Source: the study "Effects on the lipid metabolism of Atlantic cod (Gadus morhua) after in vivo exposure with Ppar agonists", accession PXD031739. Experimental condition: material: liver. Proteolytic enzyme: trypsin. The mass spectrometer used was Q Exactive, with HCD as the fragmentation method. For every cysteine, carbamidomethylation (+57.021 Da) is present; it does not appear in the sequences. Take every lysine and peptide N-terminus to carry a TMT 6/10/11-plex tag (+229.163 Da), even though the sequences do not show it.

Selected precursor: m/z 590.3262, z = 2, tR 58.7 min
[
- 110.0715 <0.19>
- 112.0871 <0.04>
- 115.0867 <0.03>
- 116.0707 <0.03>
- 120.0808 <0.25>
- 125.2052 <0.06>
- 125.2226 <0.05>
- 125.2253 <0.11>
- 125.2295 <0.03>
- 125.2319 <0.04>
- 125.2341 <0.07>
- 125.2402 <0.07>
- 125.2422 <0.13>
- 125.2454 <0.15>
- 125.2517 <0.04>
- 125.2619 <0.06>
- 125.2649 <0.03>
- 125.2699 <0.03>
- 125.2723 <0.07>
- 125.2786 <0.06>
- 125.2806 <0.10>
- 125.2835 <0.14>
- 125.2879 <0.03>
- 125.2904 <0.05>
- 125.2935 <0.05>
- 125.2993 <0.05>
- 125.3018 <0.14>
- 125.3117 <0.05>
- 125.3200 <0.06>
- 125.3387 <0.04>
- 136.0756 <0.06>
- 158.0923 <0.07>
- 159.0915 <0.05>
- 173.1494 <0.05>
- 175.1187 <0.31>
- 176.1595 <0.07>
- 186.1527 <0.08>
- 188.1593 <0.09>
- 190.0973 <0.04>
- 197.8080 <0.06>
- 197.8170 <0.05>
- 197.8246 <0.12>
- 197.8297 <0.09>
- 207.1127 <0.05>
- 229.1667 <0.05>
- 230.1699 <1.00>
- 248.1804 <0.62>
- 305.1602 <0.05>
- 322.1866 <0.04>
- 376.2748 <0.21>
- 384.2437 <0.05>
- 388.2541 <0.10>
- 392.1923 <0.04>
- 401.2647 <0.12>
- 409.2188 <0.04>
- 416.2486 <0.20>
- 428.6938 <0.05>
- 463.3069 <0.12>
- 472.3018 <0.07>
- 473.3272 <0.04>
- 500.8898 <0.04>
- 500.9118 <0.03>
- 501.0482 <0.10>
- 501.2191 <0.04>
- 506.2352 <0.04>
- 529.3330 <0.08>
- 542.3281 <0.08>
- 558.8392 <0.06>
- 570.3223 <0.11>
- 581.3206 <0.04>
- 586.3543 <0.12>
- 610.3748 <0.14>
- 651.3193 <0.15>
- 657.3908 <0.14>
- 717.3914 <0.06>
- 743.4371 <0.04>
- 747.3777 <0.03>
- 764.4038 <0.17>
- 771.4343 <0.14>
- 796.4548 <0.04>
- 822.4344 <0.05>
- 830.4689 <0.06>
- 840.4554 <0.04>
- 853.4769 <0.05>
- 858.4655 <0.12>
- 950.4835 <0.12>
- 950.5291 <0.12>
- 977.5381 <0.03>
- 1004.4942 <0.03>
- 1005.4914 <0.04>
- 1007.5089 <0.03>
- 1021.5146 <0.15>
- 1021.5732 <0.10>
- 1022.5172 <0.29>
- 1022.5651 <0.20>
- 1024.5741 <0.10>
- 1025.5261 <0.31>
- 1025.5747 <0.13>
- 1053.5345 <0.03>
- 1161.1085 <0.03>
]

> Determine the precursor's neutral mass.
The expression (m/z − 1.00728) × 2 evaluates to 1178.638 Da.

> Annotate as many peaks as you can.
175.12 y(1) +R
322.19 y(2) +F
409.22 y(3) +S
651.32 y(6) +GAN
764.40 y(7) +L
416.25 b(1) +W
529.33 b(2) +L
586.35 b(3) +G
657.39 b(4) +A
771.43 b(5) +N
858.47 b(6) +S
158.09 y(1)-NH3
305.16 y(2)-NH3
392.19 y(3)-NH3
506.24 y(4)-NH3
747.38 y(7)-NH3
840.46 b(6)-H2O
388.25 a(1)
743.44 a(5)
830.47 a(6)
581.32 prec-H2O^2+
112.09 R-NH3 immonium
120.08 F immonium
159.09 W immonium
230.17 tag ion

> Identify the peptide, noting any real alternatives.
WLGANSFR [almost certain]

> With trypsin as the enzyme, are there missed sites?
It has none.

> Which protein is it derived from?
Glucuronidase, beta (gusb, A0A8C5C5N4), residues 379 to 386.

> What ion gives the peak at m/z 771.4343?
The peak at m/z 771.4343 is b(5): the first 5 residues (WLGAN), charge 1+.